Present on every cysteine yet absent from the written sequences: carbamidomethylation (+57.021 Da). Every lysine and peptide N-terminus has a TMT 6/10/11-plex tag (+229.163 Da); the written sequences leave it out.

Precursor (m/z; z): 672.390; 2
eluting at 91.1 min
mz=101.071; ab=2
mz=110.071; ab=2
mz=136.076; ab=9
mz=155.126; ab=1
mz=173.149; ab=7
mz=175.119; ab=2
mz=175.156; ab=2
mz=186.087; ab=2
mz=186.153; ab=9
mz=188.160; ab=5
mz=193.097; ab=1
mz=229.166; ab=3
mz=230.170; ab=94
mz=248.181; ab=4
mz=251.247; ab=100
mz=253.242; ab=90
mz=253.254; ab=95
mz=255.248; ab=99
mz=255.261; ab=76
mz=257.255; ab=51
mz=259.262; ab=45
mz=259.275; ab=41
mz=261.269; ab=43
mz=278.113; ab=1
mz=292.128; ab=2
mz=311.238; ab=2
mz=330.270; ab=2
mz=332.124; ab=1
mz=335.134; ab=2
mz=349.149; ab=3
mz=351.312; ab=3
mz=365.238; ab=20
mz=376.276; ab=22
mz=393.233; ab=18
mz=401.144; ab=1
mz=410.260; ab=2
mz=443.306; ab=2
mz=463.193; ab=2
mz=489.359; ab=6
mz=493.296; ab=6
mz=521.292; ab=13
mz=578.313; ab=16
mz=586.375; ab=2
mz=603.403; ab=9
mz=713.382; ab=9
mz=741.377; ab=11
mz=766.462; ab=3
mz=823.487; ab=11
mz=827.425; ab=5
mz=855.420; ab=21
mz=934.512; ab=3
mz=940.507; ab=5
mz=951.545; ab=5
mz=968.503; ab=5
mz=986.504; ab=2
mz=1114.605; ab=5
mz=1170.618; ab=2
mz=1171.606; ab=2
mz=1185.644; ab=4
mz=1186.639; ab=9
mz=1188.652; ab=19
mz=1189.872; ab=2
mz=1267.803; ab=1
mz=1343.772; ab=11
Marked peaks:
| m/z | ion |
|---|---|
| 376.276 | y1 +K |
| 489.359 | y2 +I |
| 603.403 | y3 +N |
| 766.462 | y4 +Y |
| 823.487 | y5 +G |
| 951.545 | y6 +Q |
| 393.233 | b1 +Y |
| 521.292 | b2 +Q |
| 578.313 | b3 +G |
| 741.377 | b4 +Y |
| 855.420 | b5 +N |
| 968.503 | b6 +I |
| 586.375 | y3-NH3 |
| 934.512 | y6-NH3 |
| 365.238 | a1 |
| 493.296 | a2 |
| 713.382 | a4 |
| 827.425 | a5 |
| 940.507 | a6 |
| 1343.772 | parent |
| 101.071 | Q immonium |
| 136.076 | Y immonium |
| 230.170 | cleaved tag |
Putative peptide: YQGYNIK
Match confidence: firm, 99%
Modifications: only the fixed ones
Theoretical neutral mass: 1342.7651 Da
Explained intensity: 29%
Protein: Endothelin-converting enzyme 1 (MGAL_10B028404, A0A8B6C8M8)
Taxon: Mytilus galloprovincialis

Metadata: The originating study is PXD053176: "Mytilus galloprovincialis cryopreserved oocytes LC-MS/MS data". Sample organism: Mytilus galloprovincialis. Recorded for this sample: material: oocytes; multiplexed conditions: seawater control, DMSO 1.5 M, ethylene glycol 1.5 M, each cryoprotectant with flash freezing or monitored slow freezing; fraction: 5. The proteins underwent trypsin digestion. Tandem mass spectra were obtained on LTQ Orbitrap Elite.